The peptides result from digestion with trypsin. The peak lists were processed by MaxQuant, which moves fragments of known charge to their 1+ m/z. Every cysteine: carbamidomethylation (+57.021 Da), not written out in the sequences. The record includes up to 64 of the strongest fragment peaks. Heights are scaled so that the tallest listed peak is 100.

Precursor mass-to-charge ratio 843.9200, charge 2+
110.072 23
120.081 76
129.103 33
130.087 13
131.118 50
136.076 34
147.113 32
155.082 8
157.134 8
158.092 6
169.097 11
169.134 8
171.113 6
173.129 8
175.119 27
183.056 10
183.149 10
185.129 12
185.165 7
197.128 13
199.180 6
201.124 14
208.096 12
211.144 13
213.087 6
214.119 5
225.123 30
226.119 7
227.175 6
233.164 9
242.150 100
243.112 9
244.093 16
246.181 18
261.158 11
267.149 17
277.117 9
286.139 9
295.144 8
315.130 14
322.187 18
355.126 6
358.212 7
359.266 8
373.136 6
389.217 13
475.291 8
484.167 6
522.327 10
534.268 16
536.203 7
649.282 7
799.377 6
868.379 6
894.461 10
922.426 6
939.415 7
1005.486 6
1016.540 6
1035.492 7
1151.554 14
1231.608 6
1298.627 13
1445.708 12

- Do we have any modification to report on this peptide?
  Modifications to report: none.

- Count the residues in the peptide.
  Peptide length = 13 residues.

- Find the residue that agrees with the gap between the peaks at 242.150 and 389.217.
  A difference of 147.067 is observed; it matches phenylalanine (F), residue mass 147.068.

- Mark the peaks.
  immonium F (120.081) | y1-H2O (129.103) | y1-NH3 (130.087) | immonium Y (136.076) | y1 (147.113) | b2-NH3 (225.123) | b2 (242.150) | NE internal (244.093) | y2 (246.181) | FF-CO internal (267.149) | FE internal (277.117) | FF internal (295.144) | NEE-H2O internal (355.126) | y3 (359.266) | NEE internal (373.136) | b3 (389.217) | y4 (522.327) | NEEY internal (536.203) | y7 (894.461) | y8-NH3 (1005.486) | y9 (1151.554) | y10 (1298.627) | y11 (1445.708)

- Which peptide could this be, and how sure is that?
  {"LQFFEQNEEYIVK": 0.99}